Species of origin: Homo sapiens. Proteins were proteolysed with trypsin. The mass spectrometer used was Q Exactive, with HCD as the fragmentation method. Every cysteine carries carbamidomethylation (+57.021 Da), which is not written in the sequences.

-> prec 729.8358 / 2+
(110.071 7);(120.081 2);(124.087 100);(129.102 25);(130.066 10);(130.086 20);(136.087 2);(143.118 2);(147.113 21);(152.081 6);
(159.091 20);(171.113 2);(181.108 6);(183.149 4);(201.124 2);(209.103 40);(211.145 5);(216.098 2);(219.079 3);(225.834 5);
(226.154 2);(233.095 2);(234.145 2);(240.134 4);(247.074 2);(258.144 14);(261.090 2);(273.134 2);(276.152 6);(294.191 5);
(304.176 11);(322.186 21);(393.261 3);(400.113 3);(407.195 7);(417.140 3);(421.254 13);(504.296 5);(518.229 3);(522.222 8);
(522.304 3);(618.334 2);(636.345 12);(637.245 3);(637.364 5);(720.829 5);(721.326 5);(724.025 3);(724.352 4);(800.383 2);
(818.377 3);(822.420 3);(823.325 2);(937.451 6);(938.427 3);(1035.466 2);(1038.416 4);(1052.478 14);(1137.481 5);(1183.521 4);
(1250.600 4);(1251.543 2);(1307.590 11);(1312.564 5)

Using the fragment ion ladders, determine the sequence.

Precursor m/z = 729.8358, charge = 2+, neutral mass = 1457.657 Da.

y ladder, starting at 19.018 for water plus a proton, read from the C-terminus:
y1 147.113: +128.095 = K
y2 276.152: +129.039 = E
y3 407.195: +131.043 = M
y4 522.222: +115.027 = D
y5 637.245: +115.023 = D
y6 823.325: +186.080 = W
y8 1038.416: +215.091 = a gap that may be N + T, or Q + S (this step gives no order)
The last y ion falls 420.25 short of MH+, which corresponds to a gap of unknown composition

Series: b; read from: N-terminus; start: a proton (1.007):
b? 421.254: +420.247 = a gap of unknown composition
b? 522.304: +101.050 = T
b? 636.345: +114.041 = N
b? 822.420: +186.075 = W
b? 937.451: +115.031 = D
b? 1052.478: +115.027 = D
b? 1183.521: +131.043 = M
b? 1312.564: +129.043 = E
What remains between the final b ion and the whole peptide (MH+, less water)? 128.09 = K

From these steps alone: {420.247}TNWDDMEK.

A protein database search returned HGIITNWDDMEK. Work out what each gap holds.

420.247: HGII, 420.249 by calculation
The peptide's calculated mass is 1457.661 Da.

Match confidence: 99%
Peaks accounted for:
| m/z | ion |
|---|---|
| 147.113 | y1 |
| 276.152 | y2 |
| 407.195 | y3 |
| 522.222 | y4 |
| 637.245 | y5 |
| 823.325 | y6 |
| 1038.416 | y8 |
| 421.254 | b4 |
| 522.304 | b5 |
| 636.345 | b6 |
| 822.420 | b7 |
| 937.451 | b8 |
| 1052.478 | b9 |
| 1183.521 | b10 |
| 1312.564 | b11 |
| 129.102 | y1-H2O |
| 130.086 | y1-NH3 |
| 258.144 | y2-H2O |
| 504.296 | b5-H2O |
| 618.334 | b6-H2O |
| 518.229 | b9-NH3++ |
| 393.261 | a4 |
| 720.829 | precursor-H2O++ |
| 721.326 | precursor-NH3++ |
| 417.140 | int(WDD) |
| 110.071 | imm(H) |
| 159.091 | imm(W) |